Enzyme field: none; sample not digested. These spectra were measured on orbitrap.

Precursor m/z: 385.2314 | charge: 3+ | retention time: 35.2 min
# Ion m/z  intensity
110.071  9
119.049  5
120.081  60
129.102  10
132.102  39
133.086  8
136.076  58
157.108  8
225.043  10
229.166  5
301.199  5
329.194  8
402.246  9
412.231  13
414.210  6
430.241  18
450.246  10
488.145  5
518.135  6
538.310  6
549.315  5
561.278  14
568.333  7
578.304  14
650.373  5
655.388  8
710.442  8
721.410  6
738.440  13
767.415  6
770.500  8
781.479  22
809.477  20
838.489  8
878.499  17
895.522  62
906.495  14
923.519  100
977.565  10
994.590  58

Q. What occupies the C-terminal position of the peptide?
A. Leucine or isoleucine [L/I].

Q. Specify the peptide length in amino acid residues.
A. 11 residues in total.

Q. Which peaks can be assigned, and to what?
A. 132.10 [y_1]; 412.23 [b_4]; 568.33 [b_5]; 738.44 [b_7]; 809.48 [b_8]; 923.52 [b_9]; 650.37 [b_6-NH3]; 721.41 [b_7-NH3]; 906.50 [b_9-NH3]; 710.44 [a_7]; 781.48 [a_8]; 895.52 [a_9]

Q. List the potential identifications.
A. RPSARVAANVL, very high